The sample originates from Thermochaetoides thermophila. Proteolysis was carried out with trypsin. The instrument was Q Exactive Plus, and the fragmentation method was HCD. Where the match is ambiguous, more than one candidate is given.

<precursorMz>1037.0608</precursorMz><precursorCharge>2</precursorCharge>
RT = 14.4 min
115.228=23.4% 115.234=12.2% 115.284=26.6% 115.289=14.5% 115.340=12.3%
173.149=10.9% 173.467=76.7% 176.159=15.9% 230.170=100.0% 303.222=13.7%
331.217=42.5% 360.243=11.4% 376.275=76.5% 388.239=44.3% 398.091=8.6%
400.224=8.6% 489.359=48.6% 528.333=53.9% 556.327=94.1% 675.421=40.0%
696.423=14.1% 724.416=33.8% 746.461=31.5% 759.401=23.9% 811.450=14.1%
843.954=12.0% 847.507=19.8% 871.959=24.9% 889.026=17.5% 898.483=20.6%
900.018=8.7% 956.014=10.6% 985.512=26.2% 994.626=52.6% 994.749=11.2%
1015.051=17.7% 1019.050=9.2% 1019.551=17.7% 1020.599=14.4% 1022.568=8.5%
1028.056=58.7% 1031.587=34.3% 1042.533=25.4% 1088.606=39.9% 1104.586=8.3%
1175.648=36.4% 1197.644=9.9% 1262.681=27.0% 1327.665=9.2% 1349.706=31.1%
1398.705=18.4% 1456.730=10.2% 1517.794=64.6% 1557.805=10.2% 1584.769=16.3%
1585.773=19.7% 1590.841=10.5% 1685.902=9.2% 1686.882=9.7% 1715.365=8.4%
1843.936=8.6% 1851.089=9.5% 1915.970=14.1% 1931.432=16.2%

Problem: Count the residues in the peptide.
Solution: Its length is 18 residues.

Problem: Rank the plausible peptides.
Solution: [TMT6plex]-TGPAPASSSGPSTAGELK[TMT6plex] [0.99]

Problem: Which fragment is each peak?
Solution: 376.275 y1; 489.359 y2; 675.421 y4; 746.461 y5; 847.507 y6; 1031.587 y8; 1088.606 y9; 1175.648 y10; 1262.681 y11; 1349.706 y12; 1517.794 y14; 759.401 y14²⁺; 1685.902 y16; 871.959 y17²⁺; 331.217 b1; 388.239 b2; 556.327 b4; 724.416 b6; 811.450 b7; 898.483 b8; 985.512 b9; 1042.533 b10; 1327.665 b13; 1398.705 b14; 1584.769 b16; 303.222 a1; 360.243 a2; 528.333 a4; 696.423 a6; 1028.056 p-H2O²⁺; 230.170 intact tag; 1585.773 b16+i